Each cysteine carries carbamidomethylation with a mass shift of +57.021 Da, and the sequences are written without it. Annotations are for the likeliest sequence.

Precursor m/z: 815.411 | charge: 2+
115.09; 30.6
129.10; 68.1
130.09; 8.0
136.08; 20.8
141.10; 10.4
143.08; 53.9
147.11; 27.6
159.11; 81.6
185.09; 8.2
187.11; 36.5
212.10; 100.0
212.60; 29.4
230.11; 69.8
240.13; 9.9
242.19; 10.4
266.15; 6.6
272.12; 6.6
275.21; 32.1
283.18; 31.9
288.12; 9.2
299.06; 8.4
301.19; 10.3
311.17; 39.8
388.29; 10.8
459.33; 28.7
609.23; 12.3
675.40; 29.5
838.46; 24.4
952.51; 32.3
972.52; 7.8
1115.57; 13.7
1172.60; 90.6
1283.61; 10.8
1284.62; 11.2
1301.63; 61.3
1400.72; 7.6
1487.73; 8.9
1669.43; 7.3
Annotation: nothing assigned
Proposed peptide: not identified
Neutral mass: 1628.807 Da

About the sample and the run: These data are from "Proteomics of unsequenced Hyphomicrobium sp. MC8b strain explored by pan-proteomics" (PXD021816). Sample source (organism): Hyphomicrobium sp. MC8b. The sample: strain: MC8b; material: cells; medium: mineral minimal medium; time: exponential phase; genome: PRJEB40967. Proteins were subjected to digestion with trypsin. Note that the instrument was Q Exactive HF.